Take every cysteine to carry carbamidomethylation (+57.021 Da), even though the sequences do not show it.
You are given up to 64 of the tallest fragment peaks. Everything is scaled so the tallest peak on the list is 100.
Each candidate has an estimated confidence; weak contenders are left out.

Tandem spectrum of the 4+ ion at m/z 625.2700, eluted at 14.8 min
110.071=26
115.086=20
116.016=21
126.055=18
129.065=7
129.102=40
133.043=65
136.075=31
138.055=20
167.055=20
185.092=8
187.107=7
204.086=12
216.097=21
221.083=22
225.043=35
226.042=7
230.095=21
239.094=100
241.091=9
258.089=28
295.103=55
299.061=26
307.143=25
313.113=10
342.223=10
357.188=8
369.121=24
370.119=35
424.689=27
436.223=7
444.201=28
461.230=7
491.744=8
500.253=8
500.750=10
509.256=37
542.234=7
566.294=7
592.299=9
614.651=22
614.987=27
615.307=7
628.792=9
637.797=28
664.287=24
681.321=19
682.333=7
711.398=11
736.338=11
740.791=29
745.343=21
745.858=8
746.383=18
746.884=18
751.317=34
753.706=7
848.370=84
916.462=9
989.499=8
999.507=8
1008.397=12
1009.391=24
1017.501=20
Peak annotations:
* 307.143 = y(2)
* 444.201 = y(3)
* 664.287 = y(5)
* 751.317 = y(6)
* 848.370 = y(7)
* 424.689 = y(7)++
* 1008.397 = y(8)
* 740.791 = y(12)++
* 342.223 = b(3)
* 916.462 = b(8)
* 1017.501 = b(9)
* 509.256 = b(9)++
* 637.797 = b(11)++
* 681.321 = b(12)++
* 745.343 = b(13)++
* 129.102 = y(1)-H2O
* 357.188 = b(6)-NH3++
* 999.507 = b(9)-H2O
* 500.253 = b(9)-H2O++
* 500.750 = b(9)-NH3++
* 628.792 = b(11)-H2O++
* 736.338 = b(13)-H2O++
* 542.234 = PSGYH internal
* 110.071 = imm H
* 133.043 = imm C(cam)
* 136.075 = imm Y
* 1009.391 = y(8) M+1
Sequences that fit:
1. GKRPYQEGTPCSQCPSGYHCK picked at isotope +1 (0.90)
Elemental formula: C103H157N33O34S3 | Calculated mass: 2496.0733 Da | Stretches of unproven order: G1-R3, P4-G8, P10-C11, G17-Y18, C20-K21

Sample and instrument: Sample from Homo sapiens. Recorded for this sample: material: urine; clinical group: healthy; extract: protein fraction (ultrafiltration retentate, digested); fraction: fraction 7-9; method: LC-MS/MS, Q Exactive. Fragmentation used: HCD.